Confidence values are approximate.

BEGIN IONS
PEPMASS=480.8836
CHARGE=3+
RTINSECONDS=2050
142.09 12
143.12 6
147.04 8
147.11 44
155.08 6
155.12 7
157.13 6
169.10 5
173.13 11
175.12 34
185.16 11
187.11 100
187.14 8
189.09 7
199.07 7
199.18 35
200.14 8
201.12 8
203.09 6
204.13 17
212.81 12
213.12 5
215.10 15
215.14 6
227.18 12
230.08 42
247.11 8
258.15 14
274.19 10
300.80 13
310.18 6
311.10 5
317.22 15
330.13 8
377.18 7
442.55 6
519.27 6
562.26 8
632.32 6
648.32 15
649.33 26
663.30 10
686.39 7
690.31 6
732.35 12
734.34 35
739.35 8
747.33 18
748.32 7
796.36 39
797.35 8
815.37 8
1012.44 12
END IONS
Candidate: DVDVSEGPQHSDR [firm]
Modifications: none
Formula: C57H89N19O25
Theoretical neutral mass: 1439.6277 Da
Error: +0.9 ppm
Bonds covered: 8 of 12
Protein match: Lipopolysaccharide-responsive and beige-like anchor protein (Lrba, A0A0G2JYR4)
Taxon: Rattus norvegicus
Neutral mass: 1439.629 Da
Fragment ions: 175.12 is y1, 377.18 is y3, 739.35 is y6, 796.36 is y7, 1012.44 is y9, 663.30 is y12++, 215.10 is b2, 330.13 is b3, 187.11 is a2

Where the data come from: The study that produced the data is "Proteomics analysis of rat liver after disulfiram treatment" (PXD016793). The sample derives from Rattus norvegicus. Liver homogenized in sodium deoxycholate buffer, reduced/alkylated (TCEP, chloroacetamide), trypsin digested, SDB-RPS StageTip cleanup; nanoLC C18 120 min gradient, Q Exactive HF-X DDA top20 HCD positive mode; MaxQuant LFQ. Conditions of this sample: strain: Sprague-Dawley; material: liver; treatment: none (standard diet alone); dose: 0 mg/kg body weight; medium: standard diet; time: 12 weeks. Cleavage enzyme: trypsin. Fragmentation mode: HCD.